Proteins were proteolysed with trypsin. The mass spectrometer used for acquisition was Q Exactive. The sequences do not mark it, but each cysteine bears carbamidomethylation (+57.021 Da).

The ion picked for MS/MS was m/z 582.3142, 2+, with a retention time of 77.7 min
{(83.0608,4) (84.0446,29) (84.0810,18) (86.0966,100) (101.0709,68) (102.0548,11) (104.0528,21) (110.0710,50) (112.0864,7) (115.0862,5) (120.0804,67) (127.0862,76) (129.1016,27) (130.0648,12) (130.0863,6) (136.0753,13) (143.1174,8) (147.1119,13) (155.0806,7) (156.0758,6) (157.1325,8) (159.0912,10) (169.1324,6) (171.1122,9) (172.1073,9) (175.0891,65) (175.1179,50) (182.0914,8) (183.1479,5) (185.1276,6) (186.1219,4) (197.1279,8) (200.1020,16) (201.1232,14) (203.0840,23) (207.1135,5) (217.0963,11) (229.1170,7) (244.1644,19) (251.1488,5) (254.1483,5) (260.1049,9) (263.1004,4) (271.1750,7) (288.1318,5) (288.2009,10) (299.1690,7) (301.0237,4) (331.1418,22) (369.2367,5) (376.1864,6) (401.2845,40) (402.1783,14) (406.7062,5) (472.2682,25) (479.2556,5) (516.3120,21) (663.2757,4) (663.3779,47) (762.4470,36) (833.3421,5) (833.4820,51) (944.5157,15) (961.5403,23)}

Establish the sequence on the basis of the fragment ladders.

Precursor: m/z 582.3142; charge: 2+; neutral mass: 1162.614 Da.

With water plus a proton (19.018) as the starting point, the y ladder from the C-terminus reads:
y1 175.1179: +156.1001 = R
y2 288.2009: +113.0830 = L/I
y3 401.2845: +113.0836 = L/I
y4 516.3120: +115.0275 = D
y5 663.3779: +147.0659 = F
y6 762.4470: +99.0691 = V
y7 833.4820: +71.0350 = A
y8 961.5403: +128.0583 = Q
The last y ion falls 202.08 short of MH+, which corresponds to tentatively A + M, or T + T, order unknown

Series: b; read from: N-terminus; start: a proton (1.007):
b2 203.0840: +202.0767 = tentatively A + M, or D + S, or T + T, order unknown
b3 331.1418: +128.0578 = Q
b4 402.1783: +71.0365 = A

These singly charged ions give only part of the sequence: [202.0767]QAVFDLLR. L stands for leucine or isoleucine, which have the same mass.

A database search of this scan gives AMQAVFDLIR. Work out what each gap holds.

Gap 202.0767 -> AM (202.078)
Whole peptide: calculated 1162.617 Da, measured 1162.614.

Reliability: high
Labelled peaks:
- immonium Q-NH3, 84.0446
- immonium L/I, 86.0966
- immonium Q, 101.0709
- immonium M, 104.0528
- immonium R-NH3, 112.0864
- immonium F, 120.0804
- AV-CO internal, 143.1174
- AV internal, 171.1122
- QA-CO internal, 172.1073
- a2, 175.0891
- y1, 175.1179
- QA internal, 200.1020
- DL-CO internal, 201.1232
- b2, 203.0840
- DL internal, 229.1170
- MQ internal, 260.1049
- FD internal, 263.1004
- y2-NH3, 271.1750
- y2, 288.2009
- QAV internal, 299.1690
- b3, 331.1418
- FDL internal, 376.1864
- y3, 401.2845
- b4, 402.1783
- y8-H2O(2+), 472.2682
- y4, 516.3120
- y5, 663.3779
- y6, 762.4470
- y7, 833.4820
- y8-NH3, 944.5157
- y8, 961.5403